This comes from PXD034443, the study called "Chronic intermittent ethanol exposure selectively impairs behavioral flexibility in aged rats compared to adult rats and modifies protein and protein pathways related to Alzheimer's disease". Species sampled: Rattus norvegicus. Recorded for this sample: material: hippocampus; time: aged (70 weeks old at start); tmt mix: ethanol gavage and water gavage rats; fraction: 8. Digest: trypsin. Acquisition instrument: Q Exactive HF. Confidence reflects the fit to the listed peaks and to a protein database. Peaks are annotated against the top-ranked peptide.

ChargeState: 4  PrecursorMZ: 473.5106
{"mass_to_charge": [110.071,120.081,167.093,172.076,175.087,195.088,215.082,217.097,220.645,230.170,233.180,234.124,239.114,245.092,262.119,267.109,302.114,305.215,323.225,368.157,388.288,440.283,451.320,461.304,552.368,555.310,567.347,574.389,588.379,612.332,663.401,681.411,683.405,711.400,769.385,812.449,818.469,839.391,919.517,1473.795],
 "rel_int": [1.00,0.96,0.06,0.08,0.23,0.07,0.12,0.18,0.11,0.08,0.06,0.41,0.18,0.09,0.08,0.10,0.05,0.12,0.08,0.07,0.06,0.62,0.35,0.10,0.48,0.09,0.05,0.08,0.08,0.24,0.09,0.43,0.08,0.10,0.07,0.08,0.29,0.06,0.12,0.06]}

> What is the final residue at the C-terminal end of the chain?
Lysine (K)

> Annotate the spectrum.
y1 +K(tmtpro)	451.320
y2 +T	552.368
y3 +E	681.411
y4 +H	818.469
y5 +T	919.517
y3-18	663.401
TH internal	239.114
HE internal	267.109
THE internal	368.157
imm(H)	110.071
imm(F)	120.081
whole tag	305.215

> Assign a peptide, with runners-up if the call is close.
(tmtpro)-NFGSYVTHETK(tmtpro), probability 99%

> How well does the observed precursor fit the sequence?
Compared with the calculated m/z (473.5106), the error amounts to 0.0 ppm.

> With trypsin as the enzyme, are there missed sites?
It has none.